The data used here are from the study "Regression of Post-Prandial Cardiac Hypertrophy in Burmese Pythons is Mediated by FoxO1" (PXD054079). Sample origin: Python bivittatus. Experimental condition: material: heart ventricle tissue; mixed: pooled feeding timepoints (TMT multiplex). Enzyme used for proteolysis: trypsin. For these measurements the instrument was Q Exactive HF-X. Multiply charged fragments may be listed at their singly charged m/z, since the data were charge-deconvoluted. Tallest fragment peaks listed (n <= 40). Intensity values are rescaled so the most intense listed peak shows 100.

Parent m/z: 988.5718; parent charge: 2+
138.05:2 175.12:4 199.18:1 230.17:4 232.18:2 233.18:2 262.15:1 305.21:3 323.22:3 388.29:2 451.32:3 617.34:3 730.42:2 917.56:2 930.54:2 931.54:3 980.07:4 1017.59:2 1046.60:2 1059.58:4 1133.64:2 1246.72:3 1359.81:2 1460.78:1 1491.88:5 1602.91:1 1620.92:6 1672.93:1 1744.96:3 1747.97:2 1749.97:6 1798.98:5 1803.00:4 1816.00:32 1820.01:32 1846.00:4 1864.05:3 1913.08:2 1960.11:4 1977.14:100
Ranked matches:
#1 LLEEK[TMTpro]ESLINQLSR (0.99)
Mods: a TMTpro tag on K5
Chemical formula: C80[13C]7H151N21[15N]2O28
Precursor mass error: +0.8 ppm
Precursor neutral mass: 1975.129 Da
Order not shown by the fragments: N10-L12
Annotation: {"y1+": 175.12, "a2+": 199.18, "y2+": 262.15, "cleaved tag": 305.21, "y5+": 617.34, "y6+": 730.42, "b5+": 917.56, "y8+": 930.54, "precursor-NH3++": 980.07, "b6+": 1046.60, "y9+": 1059.58, "b7+": 1133.64, "b8+": 1246.72, "b9+": 1359.81, "y10+": 1491.88, "y11-H2O+": 1602.91, "y11+": 1620.92, "y12+": 1749.97}